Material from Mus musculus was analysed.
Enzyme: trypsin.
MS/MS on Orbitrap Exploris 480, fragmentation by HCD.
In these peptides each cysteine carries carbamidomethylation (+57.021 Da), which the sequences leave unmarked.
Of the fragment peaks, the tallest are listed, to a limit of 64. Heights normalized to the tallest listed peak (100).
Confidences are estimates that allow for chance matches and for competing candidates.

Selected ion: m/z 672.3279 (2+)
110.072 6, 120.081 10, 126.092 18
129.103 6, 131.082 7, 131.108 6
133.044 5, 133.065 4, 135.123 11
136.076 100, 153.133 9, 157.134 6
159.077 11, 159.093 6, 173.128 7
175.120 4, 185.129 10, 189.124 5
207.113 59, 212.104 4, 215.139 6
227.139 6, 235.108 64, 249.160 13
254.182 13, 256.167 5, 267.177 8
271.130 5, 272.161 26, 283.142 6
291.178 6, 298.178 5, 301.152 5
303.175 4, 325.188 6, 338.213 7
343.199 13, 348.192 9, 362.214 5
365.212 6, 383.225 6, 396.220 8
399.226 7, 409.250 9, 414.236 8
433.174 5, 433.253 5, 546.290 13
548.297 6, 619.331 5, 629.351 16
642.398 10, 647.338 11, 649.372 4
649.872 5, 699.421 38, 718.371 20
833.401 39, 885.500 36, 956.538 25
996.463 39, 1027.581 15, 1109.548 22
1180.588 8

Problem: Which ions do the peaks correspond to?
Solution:
153.133	y1
254.182	y2
383.225	y3
546.290	y4
647.338	y5
718.371	y6
833.401	y7
996.463	y8
1109.548	y9
1180.588	y10
235.108	b2
348.192	b3
135.123	y1-H2O
365.212	y3-H2O
207.113	a2
157.134	int AL-CO
185.129	int AL
136.076	imm Y

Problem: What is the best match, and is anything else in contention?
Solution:
#1 YALYDATYETK(+6.02) [near certain]

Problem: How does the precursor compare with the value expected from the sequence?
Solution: Calc. m/z 672.3267, error +1.8 ppm.